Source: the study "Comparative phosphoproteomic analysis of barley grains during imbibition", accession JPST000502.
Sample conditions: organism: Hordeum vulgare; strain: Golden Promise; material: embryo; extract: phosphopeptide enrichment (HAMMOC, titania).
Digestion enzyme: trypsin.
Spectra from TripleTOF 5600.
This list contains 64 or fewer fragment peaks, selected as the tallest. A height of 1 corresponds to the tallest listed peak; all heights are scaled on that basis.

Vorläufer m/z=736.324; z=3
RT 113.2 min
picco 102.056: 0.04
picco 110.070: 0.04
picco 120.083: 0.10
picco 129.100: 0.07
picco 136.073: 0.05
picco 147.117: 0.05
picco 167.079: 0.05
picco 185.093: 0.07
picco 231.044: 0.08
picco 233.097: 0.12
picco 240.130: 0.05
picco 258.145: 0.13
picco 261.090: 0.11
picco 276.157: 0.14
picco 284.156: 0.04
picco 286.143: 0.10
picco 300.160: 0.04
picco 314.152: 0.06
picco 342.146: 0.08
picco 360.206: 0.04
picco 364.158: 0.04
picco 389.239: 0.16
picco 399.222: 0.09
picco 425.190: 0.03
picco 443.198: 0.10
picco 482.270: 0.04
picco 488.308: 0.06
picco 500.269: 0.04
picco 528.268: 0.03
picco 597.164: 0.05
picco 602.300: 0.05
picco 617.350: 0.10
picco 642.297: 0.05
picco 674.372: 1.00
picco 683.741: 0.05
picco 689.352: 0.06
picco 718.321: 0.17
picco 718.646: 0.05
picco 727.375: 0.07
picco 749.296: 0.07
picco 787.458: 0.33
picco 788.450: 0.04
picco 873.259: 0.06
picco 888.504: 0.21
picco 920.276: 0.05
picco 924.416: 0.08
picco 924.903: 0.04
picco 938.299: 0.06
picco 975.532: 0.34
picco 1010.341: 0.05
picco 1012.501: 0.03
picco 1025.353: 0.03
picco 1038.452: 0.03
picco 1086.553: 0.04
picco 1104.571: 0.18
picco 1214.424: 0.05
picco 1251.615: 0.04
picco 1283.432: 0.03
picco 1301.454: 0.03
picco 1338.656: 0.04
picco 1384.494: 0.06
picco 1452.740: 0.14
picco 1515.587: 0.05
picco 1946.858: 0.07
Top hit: EMVTC[Glutathione]SFESTLGEVIEK
P(correct): 0.90
Modified residues: glutathionylation on C5; Share of listed intensity explained: 64%; Cleavages seen: 12 of 16; Neutral mass: 2205.950 Da
Labelled peaks:
picco 102.056: 0.04 "a1+"
picco 110.070: 0.04 "n/a"
picco 120.083: 0.10 "Imm-F"
picco 129.100: 0.07 "n/a"
picco 136.073: 0.05 "n/a"
picco 147.117: 0.05 "n/a"
picco 167.079: 0.05 "n/a"
picco 185.093: 0.07 "n/a"
picco 231.044: 0.08 "n/a"
picco 233.097: 0.12 "a2+"
picco 240.130: 0.05 "n/a"
picco 258.145: 0.13 "y2-H2O+"
picco 261.090: 0.11 "b2+"
picco 276.157: 0.14 "y2+"
picco 284.156: 0.04 "n/a"
picco 286.143: 0.10 "n/a"
picco 300.160: 0.04 "n/a"
picco 314.152: 0.06 "n/a"
picco 342.146: 0.08 "b3-H2O+"
picco 360.206: 0.04 "n/a"
picco 364.158: 0.04 "n/a"
picco 389.239: 0.16 "y3+"
picco 399.222: 0.09 "int. LGEV"
picco 425.190: 0.03 "n/a"
picco 443.198: 0.10 "b4-H2O+"
picco 482.270: 0.04 "n/a"
picco 488.308: 0.06 "y4+"
picco 500.269: 0.04 "n/a"
picco 528.268: 0.03 "n/a"
picco 597.164: 0.05 "int. TC[Glutathione]S"
picco 602.300: 0.05 "n/a"
picco 617.350: 0.10 "y5+"
picco 642.297: 0.05 "n/a"
picco 674.372: 1.00 "y6+"
picco 683.741: 0.05 "n/a"
picco 689.352: 0.06 "n/a"
picco 718.321: 0.17 "n/a"
picco 718.646: 0.05 "n/a"
picco 727.375: 0.07 "n/a"
picco 749.296: 0.07 "n/a"
picco 787.458: 0.33 "y7+"
picco 788.450: 0.04 "n/a"
picco 873.259: 0.06 "n/a"
picco 888.504: 0.21 "y8+"
picco 920.276: 0.05 "n/a"
picco 924.416: 0.08 "y14++"
picco 924.903: 0.04 "n/a"
picco 938.299: 0.06 "b6-H2O+"
picco 975.532: 0.34 "y9+"
picco 1010.341: 0.05 "n/a"
picco 1012.501: 0.03 "n/a"
picco 1025.353: 0.03 "n/a"
picco 1038.452: 0.03 "n/a"
picco 1086.553: 0.04 "y10-H2O+"
picco 1104.571: 0.18 "y10+"
picco 1214.424: 0.05 "b8-H2O+"
picco 1251.615: 0.04 "n/a"
picco 1283.432: 0.03 "n/a"
picco 1301.454: 0.03 "b9-H2O+"
picco 1338.656: 0.04 "y12+"
picco 1384.494: 0.06 "n/a"
picco 1452.740: 0.14 "n/a"
picco 1515.587: 0.05 "b11-H2O+"
picco 1946.858: 0.07 "y15+"